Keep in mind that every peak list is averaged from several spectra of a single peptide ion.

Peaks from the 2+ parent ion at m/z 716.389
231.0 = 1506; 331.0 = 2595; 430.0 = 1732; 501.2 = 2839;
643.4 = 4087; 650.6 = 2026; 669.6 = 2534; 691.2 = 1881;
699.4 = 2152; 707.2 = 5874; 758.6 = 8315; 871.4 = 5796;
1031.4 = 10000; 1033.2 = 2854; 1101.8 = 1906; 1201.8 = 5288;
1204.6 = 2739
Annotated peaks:
331.0  y3 +LAK
430.0  y4 +V
501.2  y5 +A
643.4  y7 +AA
758.6  y8 +D
871.4  y9 +L
1031.4  y10 +C[+57.0215]
1201.8  y12 +GL
650.6  y13 2+ +V
231.0  b2 +MV
707.2  precursor-H2O 2+
Peptide call: MVGLC[+57.0215]LDAAAVLAK
Certainty: 0.99
Alternatives: none in contention
Mods: carbamidomethylation on C5 | Theoretical neutral mass: 1430.7625 Da | Backbone bonds with an ion: 9 of 13 | Order not fixed by the main ion series: G3-L4, L12-K14

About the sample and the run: Derived from Danio rerio. MS/MS fragmentation: CID. Fragments were measured at unit resolution, so match them within 0.5 m/z.